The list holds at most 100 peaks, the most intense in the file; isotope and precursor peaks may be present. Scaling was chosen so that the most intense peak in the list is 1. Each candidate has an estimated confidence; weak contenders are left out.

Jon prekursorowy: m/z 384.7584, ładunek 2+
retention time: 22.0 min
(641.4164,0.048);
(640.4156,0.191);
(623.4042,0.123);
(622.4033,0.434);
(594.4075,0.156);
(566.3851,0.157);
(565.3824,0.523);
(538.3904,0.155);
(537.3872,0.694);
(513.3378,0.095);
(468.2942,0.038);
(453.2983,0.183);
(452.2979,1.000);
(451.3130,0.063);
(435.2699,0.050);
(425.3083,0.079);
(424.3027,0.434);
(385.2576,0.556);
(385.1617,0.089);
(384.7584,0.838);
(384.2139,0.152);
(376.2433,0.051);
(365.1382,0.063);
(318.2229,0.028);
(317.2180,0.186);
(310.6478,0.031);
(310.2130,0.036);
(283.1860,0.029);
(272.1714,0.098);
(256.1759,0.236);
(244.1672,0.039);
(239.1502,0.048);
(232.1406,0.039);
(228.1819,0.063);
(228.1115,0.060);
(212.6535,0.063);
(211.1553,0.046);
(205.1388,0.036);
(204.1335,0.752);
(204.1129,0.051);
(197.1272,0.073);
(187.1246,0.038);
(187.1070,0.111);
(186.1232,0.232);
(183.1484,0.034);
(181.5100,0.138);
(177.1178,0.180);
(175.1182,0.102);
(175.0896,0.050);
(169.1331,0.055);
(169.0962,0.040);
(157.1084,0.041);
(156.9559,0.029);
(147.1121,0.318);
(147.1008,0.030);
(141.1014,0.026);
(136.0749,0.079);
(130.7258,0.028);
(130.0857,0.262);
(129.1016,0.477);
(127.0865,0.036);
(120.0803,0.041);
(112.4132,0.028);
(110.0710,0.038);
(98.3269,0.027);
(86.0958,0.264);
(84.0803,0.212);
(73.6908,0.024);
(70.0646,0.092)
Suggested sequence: RVPVLGK (confidence 0.98)
Chemical formula: C35H65N11O8
Monoisotopic mass: 767.5018 Da
Bonds covered: 4 of 6
Protein: Leucine--tRNA ligase, cytoplasmic (LARS1, Q9P2J5)
Protein positions: 1127-1133
Order taken from the database: R1-V2, P3-V4
Peak identities: y1 = 147.1121; y2 = 204.1335; y3 = 317.2180; y5 = 513.3378; b2 = 256.1759; b4 = 452.2979; b5 = 565.3824; b6 = 622.4033; y1-H2O = 129.1016; y1-NH3 = 130.0857; y2-H2O = 186.1232; y2-NH3 = 187.1070; b2-NH3 = 239.1502; b4-NH3 = 435.2699; a2 = 228.1819; a4 = 424.3027; a5 = 537.3872; a6 = 594.4075; precursor-NH3++ = 376.2433; precursor++ = 384.7584; internal VP-CO = 169.1331; internal VP = 197.1272; internal PVL = 310.2130; imm(P) = 70.0646; imm(K-NH3) = 84.0803; imm(L/I) = 86.0958; y2-H2O isotope = 187.1246; y2 isotope = 205.1388; y3 isotope = 318.2229; precursor++ isotope = 385.2576; a4 isotope = 425.3083; b4 isotope = 453.2983; a5 isotope = 538.3904; b5 isotope = 566.3851; b6 isotope = 623.4042

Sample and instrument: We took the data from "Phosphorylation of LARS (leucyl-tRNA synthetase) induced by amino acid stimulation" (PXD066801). Sample from Homo sapiens. The sample: strain: HEK293T; material: cells; genotype: overexpression of FLAG-tagged LARS; extract: anti-FLAG affinity purification, in-gel digest of LARS band. Digestion was done with trypsin. Instrument = Orbitrap Eclipse.